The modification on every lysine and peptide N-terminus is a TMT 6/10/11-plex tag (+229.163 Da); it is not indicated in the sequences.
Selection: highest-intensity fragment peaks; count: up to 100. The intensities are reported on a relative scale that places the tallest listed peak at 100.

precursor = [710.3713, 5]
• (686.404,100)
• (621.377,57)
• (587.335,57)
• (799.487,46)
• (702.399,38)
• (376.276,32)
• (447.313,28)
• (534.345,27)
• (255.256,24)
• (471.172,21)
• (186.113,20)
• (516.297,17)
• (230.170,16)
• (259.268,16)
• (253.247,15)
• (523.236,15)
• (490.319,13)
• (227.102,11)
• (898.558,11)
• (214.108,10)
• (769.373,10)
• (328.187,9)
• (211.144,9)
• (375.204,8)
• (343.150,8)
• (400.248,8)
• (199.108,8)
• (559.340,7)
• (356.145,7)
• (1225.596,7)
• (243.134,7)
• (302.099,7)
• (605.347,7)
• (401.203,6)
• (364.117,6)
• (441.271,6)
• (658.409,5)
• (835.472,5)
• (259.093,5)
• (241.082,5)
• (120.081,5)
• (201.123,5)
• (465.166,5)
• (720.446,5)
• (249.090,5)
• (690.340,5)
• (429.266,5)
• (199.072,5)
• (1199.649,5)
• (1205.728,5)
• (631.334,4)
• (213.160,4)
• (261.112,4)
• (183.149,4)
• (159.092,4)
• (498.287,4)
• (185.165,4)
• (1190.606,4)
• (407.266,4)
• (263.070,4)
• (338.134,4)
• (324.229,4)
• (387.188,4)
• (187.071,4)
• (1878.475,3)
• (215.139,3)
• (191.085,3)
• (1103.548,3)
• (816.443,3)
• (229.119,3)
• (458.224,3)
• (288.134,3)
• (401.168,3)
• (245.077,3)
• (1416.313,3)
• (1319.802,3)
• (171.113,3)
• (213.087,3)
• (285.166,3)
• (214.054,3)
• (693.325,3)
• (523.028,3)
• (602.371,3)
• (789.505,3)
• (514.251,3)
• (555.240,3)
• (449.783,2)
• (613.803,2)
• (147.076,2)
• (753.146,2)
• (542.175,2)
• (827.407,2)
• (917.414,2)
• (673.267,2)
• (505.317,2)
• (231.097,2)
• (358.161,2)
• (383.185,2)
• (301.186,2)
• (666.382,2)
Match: AGASAVLVADDIEEPLITM[Oxidation]DTPEEDVSSAK
Certainty: 90%
Competing matches: none
Mods: oxidation on M19; Monoisotopic mass: 3546.7904 Da; Precursor mass error: +8.4 ppm; Share of listed intensity explained: 63%; Backbone bonds with an ion: 14 of 29; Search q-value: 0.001; Neutral mass: 3546.820 Da; Order taken from the database: A1-A3, A9-D11, I12-T21, P22-E24
Labelled peaks: 686.404 b6; 621.377 y4; 587.335 b5; 799.487 b7; 376.276 y1; 447.313 y2; 534.345 y3; 471.172 internal PEED; 516.297 b4; 230.170 cleaved tag; 227.102 internal EP; 898.558 b8; 211.144 internal PL; 199.108 internal TP; 559.340 a5; 356.145 internal EEP; 243.134 internal IE; 302.099 internal ADD; 364.117 internal TM[Oxidation]D; 658.409 a6; 835.472 y6; 259.093 internal EE; 241.082 internal EE-H2O; 201.123 internal DI-CO; 465.166 internal TM[Oxidation]DT; 720.446 y5; 249.090 internal TM[Oxidation]; 429.266 b3; 1199.649 b11; 213.160 internal VL; 183.149 internal PL-CO; 498.287 b4-H2O; 185.165 internal VL-CO; 1190.606 y9; 263.070 internal M[Oxidation]D; 338.134 internal EEP-H2O; 324.229 internal PLI; 187.071 internal AD; 215.139 internal IT; 229.119 internal DI; 401.168 internal VADD; 245.077 internal ED; 171.113 internal AV; 231.097 internal EE-CO; 358.161 internal DIE

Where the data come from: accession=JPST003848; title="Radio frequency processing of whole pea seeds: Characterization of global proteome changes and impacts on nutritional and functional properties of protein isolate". Organism: Lathyrus oleraceus subsp. oleraceus. Experimental condition: material: seed protein isolate. Digest: trypsin. Analysis was carried out on Q Exactive.